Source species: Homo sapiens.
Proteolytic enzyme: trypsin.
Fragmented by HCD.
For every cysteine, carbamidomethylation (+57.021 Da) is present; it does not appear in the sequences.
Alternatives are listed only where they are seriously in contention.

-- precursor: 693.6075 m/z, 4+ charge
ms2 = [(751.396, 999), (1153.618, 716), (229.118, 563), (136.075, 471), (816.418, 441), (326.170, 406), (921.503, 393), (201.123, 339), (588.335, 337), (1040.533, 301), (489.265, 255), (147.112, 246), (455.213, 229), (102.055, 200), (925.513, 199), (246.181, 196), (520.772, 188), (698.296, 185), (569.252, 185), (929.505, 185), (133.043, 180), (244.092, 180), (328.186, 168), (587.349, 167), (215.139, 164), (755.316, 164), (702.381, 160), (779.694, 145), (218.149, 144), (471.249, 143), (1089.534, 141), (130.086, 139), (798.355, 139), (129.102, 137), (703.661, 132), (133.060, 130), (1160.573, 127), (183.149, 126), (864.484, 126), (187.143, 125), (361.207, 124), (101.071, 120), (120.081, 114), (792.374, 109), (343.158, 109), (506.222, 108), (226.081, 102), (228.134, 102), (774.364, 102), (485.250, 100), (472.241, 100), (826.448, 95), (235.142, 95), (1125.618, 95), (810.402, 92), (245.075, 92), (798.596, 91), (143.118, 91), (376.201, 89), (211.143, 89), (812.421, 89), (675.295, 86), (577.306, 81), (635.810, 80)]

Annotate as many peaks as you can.
y1+ = 147.112, y2+ = 246.181, y3+ = 361.207, y4+ = 489.265, y5+ = 588.335, y6+ = 751.396, y6++ = 376.201, y7+ = 864.484, y8+ = 921.503, b2+ = 229.118, b3+ = 328.186, b8++ = 485.250, b9+ = 1040.533, b9++ = 520.772, b10+ = 1153.618, y1-H2O+ = 129.102, y1-NH3+ = 130.086, y4-NH3+ = 472.241, a2+ = 201.123, a10+ = 1125.618, IP-CO internal = 183.149, IP internal = 211.143, EN-H2O internal = 226.081, VQ internal = 228.134, EN internal = 244.092, DE internal = 245.075, PLD internal = 326.170, VQD internal = 343.158, PLDE internal = 455.213, YVQD internal = 506.222, PLDEN internal = 569.252, PLDENE internal = 698.296, immonium Q = 101.071, immonium E = 102.055, immonium Y = 136.075

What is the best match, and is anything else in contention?
VEVVEERQAIPLDENEGIYVQDVK
Confidence: firm

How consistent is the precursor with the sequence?
The calculated value is m/z 693.6079, and the resulting error is -0.6 ppm.

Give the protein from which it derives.
Major vault protein (MVP, Q14764), residues 371 to 394.